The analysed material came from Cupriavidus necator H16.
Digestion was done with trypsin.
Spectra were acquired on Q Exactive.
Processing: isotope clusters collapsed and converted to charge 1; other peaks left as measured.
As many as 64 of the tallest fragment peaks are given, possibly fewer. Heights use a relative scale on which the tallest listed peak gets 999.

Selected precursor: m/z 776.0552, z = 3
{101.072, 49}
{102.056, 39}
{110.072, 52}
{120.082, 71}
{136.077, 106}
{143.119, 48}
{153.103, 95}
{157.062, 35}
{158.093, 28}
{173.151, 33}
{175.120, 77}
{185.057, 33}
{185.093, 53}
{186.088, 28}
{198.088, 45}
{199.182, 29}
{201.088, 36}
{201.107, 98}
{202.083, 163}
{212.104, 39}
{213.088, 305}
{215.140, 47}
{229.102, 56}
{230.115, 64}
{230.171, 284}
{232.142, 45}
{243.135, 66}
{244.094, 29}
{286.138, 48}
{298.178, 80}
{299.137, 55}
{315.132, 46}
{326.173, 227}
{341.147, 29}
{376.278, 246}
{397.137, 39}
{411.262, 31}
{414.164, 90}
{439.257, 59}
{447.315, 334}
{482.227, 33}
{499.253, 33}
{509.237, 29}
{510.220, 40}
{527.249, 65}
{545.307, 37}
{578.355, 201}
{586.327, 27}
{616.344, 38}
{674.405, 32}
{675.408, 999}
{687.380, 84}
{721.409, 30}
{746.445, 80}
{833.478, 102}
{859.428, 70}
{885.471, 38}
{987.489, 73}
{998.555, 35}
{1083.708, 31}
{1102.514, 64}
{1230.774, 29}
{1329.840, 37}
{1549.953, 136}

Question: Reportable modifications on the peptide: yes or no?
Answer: Yes, it is modified: a TMT 6/10/11-plex tag on K20.

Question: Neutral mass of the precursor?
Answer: 2325.144 Da, calculated as (m/z − 1.00728) × 3.

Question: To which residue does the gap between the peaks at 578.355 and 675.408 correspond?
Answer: That is a gap of 97.053, so it matches proline (P) (residue mass 97.053).

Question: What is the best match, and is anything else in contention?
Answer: {"SNPDIIFYGGAETQSAPMAK(tmt)": "almost certain"}

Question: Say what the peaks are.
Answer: 376.28 is y1, 447.32 is y2, 578.36 is y3, 675.41 is y4, 746.45 is y5, 833.48 is y6, 202.08 is b2, 299.14 is b3, 414.16 is b4, 527.25 is b5, 185.06 is b2-NH3, 397.14 is b4-NH3, 509.24 is b5-H2O, 510.22 is b5-NH3, 499.25 is a5, 185.09 is internal-PD-CO, 186.09 is internal-GGA, 201.09 is internal-AE, 201.11 is internal-PM-CO, 212.10 is internal-NP, 213.09 is internal-PD, 229.10 is internal-PM, 230.12 is internal-TQ, 315.13 is internal-GGAE, 326.17 is internal-PDI, 439.26 is internal-PDII, 586.33 is internal-PDIIF, 101.07 is imm(Q), 102.06 is imm(E), 120.08 is imm(F), 136.08 is imm(Y), 230.17 is intact tag

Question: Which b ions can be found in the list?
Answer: b2, b3, b4 and b5.

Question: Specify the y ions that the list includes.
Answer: y1, y2, y3, y4, y5 and y6.